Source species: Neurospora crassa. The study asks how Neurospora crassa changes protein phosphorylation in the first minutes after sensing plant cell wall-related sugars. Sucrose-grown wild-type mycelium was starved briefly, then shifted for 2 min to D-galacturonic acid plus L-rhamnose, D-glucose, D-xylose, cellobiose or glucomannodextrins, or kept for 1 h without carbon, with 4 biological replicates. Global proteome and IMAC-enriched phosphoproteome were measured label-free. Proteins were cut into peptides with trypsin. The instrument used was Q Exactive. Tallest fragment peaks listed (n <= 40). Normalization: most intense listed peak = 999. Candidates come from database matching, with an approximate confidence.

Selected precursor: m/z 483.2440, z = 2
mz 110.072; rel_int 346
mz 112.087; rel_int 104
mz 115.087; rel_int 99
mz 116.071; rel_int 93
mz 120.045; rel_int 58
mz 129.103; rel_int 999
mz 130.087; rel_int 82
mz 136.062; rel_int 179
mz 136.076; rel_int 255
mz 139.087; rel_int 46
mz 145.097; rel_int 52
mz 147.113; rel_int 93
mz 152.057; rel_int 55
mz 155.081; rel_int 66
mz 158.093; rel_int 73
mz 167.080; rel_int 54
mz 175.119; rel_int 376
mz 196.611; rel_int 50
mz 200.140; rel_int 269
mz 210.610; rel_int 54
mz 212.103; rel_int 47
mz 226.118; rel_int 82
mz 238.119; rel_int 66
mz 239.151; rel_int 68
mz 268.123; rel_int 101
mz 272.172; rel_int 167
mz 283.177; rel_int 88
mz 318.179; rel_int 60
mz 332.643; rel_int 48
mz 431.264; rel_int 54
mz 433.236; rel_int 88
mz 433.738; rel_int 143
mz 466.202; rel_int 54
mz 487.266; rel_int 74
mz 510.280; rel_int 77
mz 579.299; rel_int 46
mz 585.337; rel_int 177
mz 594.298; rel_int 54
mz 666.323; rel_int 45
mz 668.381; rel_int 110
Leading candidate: AKT[Phospho]PGLGNK
Estimated probability: 99%
Elemental formula: C38H69N12O15P
Theoretical neutral mass: 964.4743 Da
Bonds covered: 5 of 8
From protein: Condensin complex subunit 2 (NCU02828, Q7SCS0)
Position in protein: 412-420
Taxon: Neurospora crassa
Precursor neutral mass: 964.473 Da
Fragment assignments: y1-18 at 129.103 | b2 at 200.140 | y6 at 585.337 | y7-98 at 668.381 | y1 at 147.113 | b3-98 at 283.177 | y1-17 at 130.087 | y3 at 318.179 | y4 at 431.264